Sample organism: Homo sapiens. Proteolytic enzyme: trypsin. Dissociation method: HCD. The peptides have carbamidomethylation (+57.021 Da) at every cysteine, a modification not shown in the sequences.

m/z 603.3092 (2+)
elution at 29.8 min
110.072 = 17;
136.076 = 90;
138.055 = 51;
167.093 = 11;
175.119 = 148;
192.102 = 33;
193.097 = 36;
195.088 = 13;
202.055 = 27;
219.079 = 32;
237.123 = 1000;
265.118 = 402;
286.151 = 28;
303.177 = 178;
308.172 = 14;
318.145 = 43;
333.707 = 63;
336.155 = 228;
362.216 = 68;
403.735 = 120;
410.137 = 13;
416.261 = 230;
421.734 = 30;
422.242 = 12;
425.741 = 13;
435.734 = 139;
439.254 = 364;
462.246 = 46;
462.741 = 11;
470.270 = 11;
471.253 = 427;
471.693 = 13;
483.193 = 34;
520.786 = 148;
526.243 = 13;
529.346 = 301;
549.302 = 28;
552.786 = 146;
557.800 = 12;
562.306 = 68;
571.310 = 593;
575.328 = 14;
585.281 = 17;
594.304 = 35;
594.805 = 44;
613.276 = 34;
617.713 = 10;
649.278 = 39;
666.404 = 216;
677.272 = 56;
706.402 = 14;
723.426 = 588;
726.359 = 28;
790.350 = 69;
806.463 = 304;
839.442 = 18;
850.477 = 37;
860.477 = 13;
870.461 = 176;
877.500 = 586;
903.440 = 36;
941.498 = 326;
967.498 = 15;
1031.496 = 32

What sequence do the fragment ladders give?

In neutral form, the 2+ precursor at m/z 603.3092 has a mass of 1204.604 Da.

In the y series, reading runs from the C-terminus and begins at water plus a proton (19.018):
y1 175.119: +156.101 = R
y2 303.177: +128.058 = Q
y3 416.261: +113.084 = L/I
y4 529.346: +113.085 = L/I
y5 666.404: +137.058 = H
y6 723.426: +57.022 = G
y7 870.461: +147.035 = M(+15.99)
y8 941.498: +71.037 = A
Taking the last y ion from MH+ leaves 264.11 = a gap that could be T + Y

b series, N-terminal end first, starting from the mass of a proton (1.007):
b2 265.118: +264.111 = a gap that could be T + Y
b3 336.155: +71.037 = A
b4 483.193: +147.038 = M(+15.99)
b6 677.272: +194.079 = a gap that could be G + H
b7 790.350: +113.078 = L/I
b8 903.440: +113.090 = L/I
b9 1031.496: +128.056 = Q
MH+ less water exceeds the last b ion by 156.10, corresponding to R

Reading, N- to C-terminus: [264.111]AM[+15.9949]GHLLQR (unresolved stretches are given as masses). Each L may be isoleucine.

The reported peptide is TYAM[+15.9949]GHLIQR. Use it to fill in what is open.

The gap of 264.111 is TY, calculated 264.111.
Total: 1204.602 Da calculated, 1204.604 Da from the precursor.

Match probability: 0.99
What each peak is: 237.123 = a2; 571.310 = prec-CH4SO 2+; 723.426 = y6; 877.500 = y8-CH4SO; 471.253 = y8 2+; 265.118 = b2; 439.254 = y8-CH4SO 2+; 941.498 = y8; 806.463 = y7-CH4SO; 529.346 = y4; 416.261 = y3; 336.155 = b3; 666.404 = y5; 303.177 = y2; 870.461 = y7; 175.119 = y1; 520.786 = y9-CH4SO 2+; 552.786 = y9 2+; 435.734 = y7 2+; 403.735 = y7-CH4SO 2+; 136.076 = Y immonium; 790.350 = b7; 362.216 = y6 2+; 333.707 = y5 2+; 677.272 = b6; 594.805 = prec-H2O 2+ isotope; 318.145 = b3-H2O; 649.278 = a6; 903.440 = b8; 594.304 = prec-H2O 2+; 613.276 = b6-CH4SO; 483.193 = b4; 1031.496 = b9; 219.079 = int(AM[+15.9949]); 726.359 = b7-CH4SO; 286.151 = y2-NH3; 839.442 = b8-CH4SO; 110.072 = H immonium; 967.498 = b9-CH4SO; 308.172 = int(GHL); 706.402 = y6-NH3; 195.088 = int(GH); 462.741 = y8-NH3 2+; 167.093 = int(GH-CO)